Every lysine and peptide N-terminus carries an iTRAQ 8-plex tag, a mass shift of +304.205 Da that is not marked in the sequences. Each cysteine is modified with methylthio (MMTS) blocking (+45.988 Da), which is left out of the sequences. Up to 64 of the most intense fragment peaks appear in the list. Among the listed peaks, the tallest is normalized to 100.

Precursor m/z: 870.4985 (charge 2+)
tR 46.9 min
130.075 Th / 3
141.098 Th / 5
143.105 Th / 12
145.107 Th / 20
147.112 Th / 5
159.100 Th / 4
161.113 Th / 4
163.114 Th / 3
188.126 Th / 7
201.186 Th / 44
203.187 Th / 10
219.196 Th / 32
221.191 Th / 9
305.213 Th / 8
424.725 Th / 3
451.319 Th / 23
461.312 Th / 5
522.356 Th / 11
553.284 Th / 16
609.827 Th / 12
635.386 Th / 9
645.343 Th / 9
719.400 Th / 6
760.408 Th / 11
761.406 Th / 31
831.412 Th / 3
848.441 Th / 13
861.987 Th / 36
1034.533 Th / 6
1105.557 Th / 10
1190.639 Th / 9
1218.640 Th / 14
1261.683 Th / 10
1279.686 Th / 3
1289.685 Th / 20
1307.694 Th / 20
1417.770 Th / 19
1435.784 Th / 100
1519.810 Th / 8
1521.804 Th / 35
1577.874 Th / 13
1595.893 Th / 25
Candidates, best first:
1) REEEWALAK, probability 99%
Modifications: only the fixed ones; Molecular formula: C64[13C]14H126N20[15N]2O22; Monoisotopic mass: 1738.9827 Da; Precursor error: -0.2 ppm; Intensity explained: 31%; Bonds covered: 6 of 8; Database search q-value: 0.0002; Protein match: Putative ribosomal protein L7 (Lalb_Chr25g0278661, A0A6A4NB02); Observed mass: 1738.982 Da
Peak identities:
precursor-NH3(2+)	861.987
y1	451.319
b8	1289.685
b6(2+)	553.284
b7	1218.640
b4	848.441
b7(2+)	609.827
y2	522.356
b6	1105.557
y8-H2O	1261.683
b8(2+)	645.343
cleaved tag	305.213
b3	719.400
b1	461.312
b4-NH3	831.412
b4(2+)	424.725
y8	1279.686

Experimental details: The study's record names Lupinus albus and Lupinus mutabilis. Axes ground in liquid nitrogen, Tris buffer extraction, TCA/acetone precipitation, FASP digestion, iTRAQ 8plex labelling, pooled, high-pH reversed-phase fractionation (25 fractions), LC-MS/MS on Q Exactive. Conditions of this sample: material: embryonic axes; time: 96 h in vitro culture; medium: Heller medium. Digestion enzyme: trypsin. Spectrometer: Q Exactive.